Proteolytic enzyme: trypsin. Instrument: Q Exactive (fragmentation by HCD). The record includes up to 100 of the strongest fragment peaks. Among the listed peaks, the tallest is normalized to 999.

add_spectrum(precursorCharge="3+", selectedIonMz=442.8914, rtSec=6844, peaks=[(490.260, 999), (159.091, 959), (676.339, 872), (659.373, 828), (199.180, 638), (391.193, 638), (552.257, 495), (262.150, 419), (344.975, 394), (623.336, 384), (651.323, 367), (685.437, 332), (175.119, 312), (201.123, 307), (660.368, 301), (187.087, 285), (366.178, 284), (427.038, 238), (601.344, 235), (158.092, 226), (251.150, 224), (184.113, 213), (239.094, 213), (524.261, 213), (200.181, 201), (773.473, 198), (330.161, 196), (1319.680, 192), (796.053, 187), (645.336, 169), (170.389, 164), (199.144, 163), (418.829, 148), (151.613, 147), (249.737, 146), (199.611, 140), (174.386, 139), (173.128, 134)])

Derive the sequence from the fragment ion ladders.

With m/z 442.8914 and charge 3+, the precursor has a neutral mass of 1325.652 Da.

y ladder, read from the C-terminal end, beginning with water plus a proton (19.018):
y1 175.119: +156.101 = R
y2 262.150: +87.031 = S
y3 391.193: +129.043 = E
y4 490.260: +99.067 = V
y5 676.339: +186.079 = W
Last y ion to MH+: 650.32 = a stretch of undetermined residues

b ions in order from the N-terminus, measured from a proton (1.007):
b2 251.150: +250.143 = possibly H + L/I (order not shown)
b3 366.178: +115.028 = D
b4 552.257: +186.079 = W
b5 651.323: +99.066 = V

Putting the steps together: (250.143 Da)DWVWVESR. This is not a full sequence.

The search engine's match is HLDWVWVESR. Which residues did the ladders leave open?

Gap 250.143 -> HL (250.143)
Its calculated mass is 1325.652 Da, and the precursor gives 1325.652.

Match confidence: almost certain, 99%
Assignments: 158.092 (y1-NH3+) | 159.091 (immonium W) | 175.119 (y1+) | 251.150 (b2+) | 262.150 (y2+) | 330.161 (y5-NH3++) | 366.178 (b3+) | 391.193 (y3+) | 490.260 (y4+) | 524.261 (b8-H2O++) | 552.257 (b4+) | 651.323 (b5+) | 676.339 (y5+)